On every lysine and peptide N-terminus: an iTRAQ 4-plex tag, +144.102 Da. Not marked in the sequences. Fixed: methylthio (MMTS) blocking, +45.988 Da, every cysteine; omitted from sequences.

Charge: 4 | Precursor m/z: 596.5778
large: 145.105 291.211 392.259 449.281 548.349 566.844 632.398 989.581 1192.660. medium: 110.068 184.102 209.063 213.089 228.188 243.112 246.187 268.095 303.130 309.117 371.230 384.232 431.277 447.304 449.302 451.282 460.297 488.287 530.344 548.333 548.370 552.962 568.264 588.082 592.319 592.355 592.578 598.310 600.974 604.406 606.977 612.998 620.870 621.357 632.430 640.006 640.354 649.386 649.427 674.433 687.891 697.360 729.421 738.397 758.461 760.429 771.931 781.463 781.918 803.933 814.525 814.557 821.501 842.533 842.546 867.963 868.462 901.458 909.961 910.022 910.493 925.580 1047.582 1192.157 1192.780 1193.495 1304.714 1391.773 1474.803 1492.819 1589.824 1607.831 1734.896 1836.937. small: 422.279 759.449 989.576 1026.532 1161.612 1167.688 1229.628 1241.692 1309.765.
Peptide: SQKPLM[+15.9949]LSDSTNQTVGTK (confidence 99%)
PTMs: oxidation on M6
Monoisotopic mass: 2382.2790 Da
Intensity explained: 39%
Fragment annotation:
y1+: 291.211
y2+: 392.259
y3+: 449.281
y4+: 548.349
b3+: 632.398
b5+: 842.533
b6+: 989.576
b9+: 1304.714
b11+: 1492.819
b12++: 803.933
b13+: 1734.896
b13++: 867.963
y3-H2O+: 431.277
y4-H2O+: 530.344
y6-H2O+: 759.449
y6-NH3+: 760.429
b11-H2O+: 1474.803
b11-NH3++: 738.397
b12-NH3+: 1589.824
b14-NH3++: 909.961
a3+: 604.406
p-NH3++++: 592.319
internal STN: 303.130

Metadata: This one is from Arabidopsis thaliana. The study searched for proteins downstream of the ubiquitin-conjugating enzyme PHO2 in Arabidopsis roots. It used iTRAQ-labelled quantitative membrane proteomics, comparing wild type and the pho2 mutant under two phosphate growth conditions, with SCX-fractionated replicate sets. Sample conditions: material: root; fraction: SCX fraction 48. Proteins were cut into peptides with trypsin. Acquisition instrument: TripleTOF 5600.